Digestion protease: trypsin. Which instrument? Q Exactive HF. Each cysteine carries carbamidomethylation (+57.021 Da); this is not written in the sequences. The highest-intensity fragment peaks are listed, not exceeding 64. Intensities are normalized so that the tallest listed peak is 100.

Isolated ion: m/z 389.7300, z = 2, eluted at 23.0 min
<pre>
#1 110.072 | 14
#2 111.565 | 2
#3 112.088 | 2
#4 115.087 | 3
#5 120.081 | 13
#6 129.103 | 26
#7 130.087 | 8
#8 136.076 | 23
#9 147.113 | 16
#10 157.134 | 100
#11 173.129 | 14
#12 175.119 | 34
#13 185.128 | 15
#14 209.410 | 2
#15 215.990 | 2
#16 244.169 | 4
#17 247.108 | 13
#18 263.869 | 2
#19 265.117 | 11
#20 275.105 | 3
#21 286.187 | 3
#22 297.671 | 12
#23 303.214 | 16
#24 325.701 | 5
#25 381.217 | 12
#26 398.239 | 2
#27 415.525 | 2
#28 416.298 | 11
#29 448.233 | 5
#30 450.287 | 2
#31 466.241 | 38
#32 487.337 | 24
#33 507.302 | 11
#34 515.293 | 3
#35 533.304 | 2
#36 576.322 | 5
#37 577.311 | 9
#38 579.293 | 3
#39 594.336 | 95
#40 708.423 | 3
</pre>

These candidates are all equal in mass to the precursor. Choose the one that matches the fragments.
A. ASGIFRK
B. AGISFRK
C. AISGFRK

Select C (AISGFRK). The b and y ions that match come to 3 for A, 4 for B and 7 for C.

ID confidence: 90%
Peak annotations: 147.11 is y1, 303.21 is y2, 450.29 is y3, 507.30 is y4, 594.34 is y5, 297.67 is y5^2, 185.13 is b2, 129.10 is y1-18, 130.09 is y1-17, 286.19 is y2-17, 576.32 is y5-18, 577.31 is y5-17, 157.13 is a2, 381.22 is p-17^2, 448.23 is internal SGFR, 112.09 is imm(R-17), 120.08 is imm(F)